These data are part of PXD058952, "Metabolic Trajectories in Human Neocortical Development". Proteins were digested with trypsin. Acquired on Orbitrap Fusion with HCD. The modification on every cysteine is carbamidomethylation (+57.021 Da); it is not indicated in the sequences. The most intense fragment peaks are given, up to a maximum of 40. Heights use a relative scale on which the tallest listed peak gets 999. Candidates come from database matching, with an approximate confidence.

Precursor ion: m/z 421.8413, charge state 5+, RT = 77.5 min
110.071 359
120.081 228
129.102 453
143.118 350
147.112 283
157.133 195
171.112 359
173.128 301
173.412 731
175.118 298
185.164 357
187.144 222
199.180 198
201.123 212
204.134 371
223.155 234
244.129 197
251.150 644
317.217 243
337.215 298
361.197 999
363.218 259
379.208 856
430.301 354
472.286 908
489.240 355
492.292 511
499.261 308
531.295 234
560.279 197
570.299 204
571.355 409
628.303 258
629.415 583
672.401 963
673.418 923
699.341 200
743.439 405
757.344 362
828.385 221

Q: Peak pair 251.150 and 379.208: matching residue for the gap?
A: The residue matching the gap of 128.058 is glutamine (Q), residue mass 128.059.

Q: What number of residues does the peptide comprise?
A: The peptide is 18 residues long.

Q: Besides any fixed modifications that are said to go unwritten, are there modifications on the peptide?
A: Yes. Modification entry: deamidation on N13.

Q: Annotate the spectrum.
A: 147.112 [y1]; 204.134 [y2]; 317.217 [y3]; 430.301 [y4]; 673.418 [y6]; 337.215 [y6^2]; 251.150 [b2]; 379.208 [b3]; 492.292 [b4]; 531.295 [b9^2]; 129.102 [y1-H2O]; 361.197 [b3-H2O]; 223.155 [a2]; 499.261 [int IRND]; 110.071 [H immonium]

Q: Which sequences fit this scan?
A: HLQLAIRNDEELN(deam)KLLGK - 95%

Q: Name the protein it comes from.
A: Histone H2A type 1-D (H2AC7, P20671), residues 83 to 100; number of other genes with the same peptide: 6.